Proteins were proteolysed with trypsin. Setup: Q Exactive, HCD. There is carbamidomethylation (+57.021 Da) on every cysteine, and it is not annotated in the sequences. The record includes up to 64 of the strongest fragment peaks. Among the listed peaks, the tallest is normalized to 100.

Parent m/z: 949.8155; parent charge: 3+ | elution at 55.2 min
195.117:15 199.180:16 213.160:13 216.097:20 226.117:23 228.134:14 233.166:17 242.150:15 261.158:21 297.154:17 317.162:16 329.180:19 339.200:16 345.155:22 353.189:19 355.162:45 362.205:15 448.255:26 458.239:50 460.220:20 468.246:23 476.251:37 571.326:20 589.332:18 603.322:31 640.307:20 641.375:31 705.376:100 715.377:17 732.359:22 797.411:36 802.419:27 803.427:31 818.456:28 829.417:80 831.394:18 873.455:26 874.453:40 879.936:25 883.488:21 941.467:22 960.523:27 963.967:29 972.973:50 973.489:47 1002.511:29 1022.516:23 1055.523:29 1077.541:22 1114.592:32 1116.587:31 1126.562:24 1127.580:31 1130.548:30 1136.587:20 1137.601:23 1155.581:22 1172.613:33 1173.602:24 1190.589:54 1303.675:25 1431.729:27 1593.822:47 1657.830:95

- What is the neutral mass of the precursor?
  Mass (neutral) 2846.425 Da, computed as (m/z − 1.00728) × 3.

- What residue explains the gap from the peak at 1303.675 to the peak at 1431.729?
  A difference of 128.054 is observed; it matches glutamine (Q), residue mass 128.059.

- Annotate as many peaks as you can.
  705.376 y6; 353.189 y6++; 818.456 y7 +L; 1190.589 y10 +NEE; 1303.675 y11 +I; 1431.729 y12 +Q; 829.417 y14++ +PE; 879.936 y15++ +T; 972.973 y16++ +W; 1022.516 y17++ +V; 216.097 b3 +GGT; 476.251 b5 +FL; 589.332 b6 +L; 1657.830 b15; 641.375 y6-CH4SO; 1593.822 y14-CH4SO; 797.411 y14-CH4SO++; 963.967 y16-H2O++; 345.155 b4-H2O; 458.239 b5-H2O; 571.326 b6-H2O; 1172.613 b11-H2O; 1173.602 b11-NH3; 448.255 a5; 228.134 internal LN; 233.166 internal FL-CO; 261.158 internal FL; 329.180 internal LNT; 355.162 internal PEQ; 362.205 internal TFL; 468.246 internal PEQI

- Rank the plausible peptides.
  GGTFLLNTVWTPEQINEELPASM[+15.9949]KR
Confidence: 0.99
Probable co-eluting peptide: AGIKPEDVDEVLM[+15.9949]GCVLQAAQGQSVGR (3+), giving 242.150 b3; 603.322 y6; 802.419 y8; 873.455 y9; 1114.592 y11